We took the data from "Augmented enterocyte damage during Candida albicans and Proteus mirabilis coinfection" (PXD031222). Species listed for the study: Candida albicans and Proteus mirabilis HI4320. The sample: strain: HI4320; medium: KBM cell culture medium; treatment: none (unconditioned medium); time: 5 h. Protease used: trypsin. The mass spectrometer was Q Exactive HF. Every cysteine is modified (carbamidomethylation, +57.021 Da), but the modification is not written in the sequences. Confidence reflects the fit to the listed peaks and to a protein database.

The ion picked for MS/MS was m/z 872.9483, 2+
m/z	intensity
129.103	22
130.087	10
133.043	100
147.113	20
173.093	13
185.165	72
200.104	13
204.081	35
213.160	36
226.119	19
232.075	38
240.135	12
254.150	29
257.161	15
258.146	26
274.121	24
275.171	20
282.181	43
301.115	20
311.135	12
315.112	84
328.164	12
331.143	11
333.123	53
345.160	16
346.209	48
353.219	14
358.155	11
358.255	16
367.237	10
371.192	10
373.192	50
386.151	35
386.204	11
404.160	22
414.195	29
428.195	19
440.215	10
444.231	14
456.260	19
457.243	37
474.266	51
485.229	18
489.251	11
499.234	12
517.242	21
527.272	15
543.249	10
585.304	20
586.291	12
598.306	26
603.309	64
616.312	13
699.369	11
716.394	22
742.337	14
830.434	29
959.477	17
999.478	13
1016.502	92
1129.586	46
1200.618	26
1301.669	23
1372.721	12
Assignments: 147.113 is y1, 275.171 is y2, 346.209 is y3, 474.266 is y4, 603.309 is y5, 716.394 is y6, 830.434 is y7, 959.477 is y8, 1016.502 is y9, 1129.586 is y10, 1200.618 is y11, 1301.669 is y12, 1372.721 is y13, 213.160 is b2, 373.192 is b3, 444.231 is b4, 616.312 is b6, 129.103 is y1-H2O, 130.087 is y1-NH3, 257.161 is y2-H2O, 258.146 is y2-NH3, 457.243 is y4-NH3, 585.304 is y5-H2O, 586.291 is y5-NH3, 699.369 is y6-NH3, 999.478 is y9-NH3, 527.272 is b5-H2O, 598.306 is b6-H2O, 185.165 is a2, 173.093 is int(AT), 200.104 is int(QA), 204.081 is int(CA-CO), 232.075 is int(CA), 274.121 is int(LC), 301.115 is int(GEN), 315.112 is int(CAT-H2O), 328.164 is int(QAQ), 333.123 is int(CAT), 345.160 is int(LCA), 371.192 is int(IEQ), 404.160 is int(CATA), 133.043 is imm(C(cam))
First choice: VLCATALGENIEQAQK
ID confidence: very high
Formula: C73H125N21O26S
Error: -0.3 ppm
Intensity explained: 77%
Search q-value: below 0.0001
Measured neutral mass: 1743.882 Da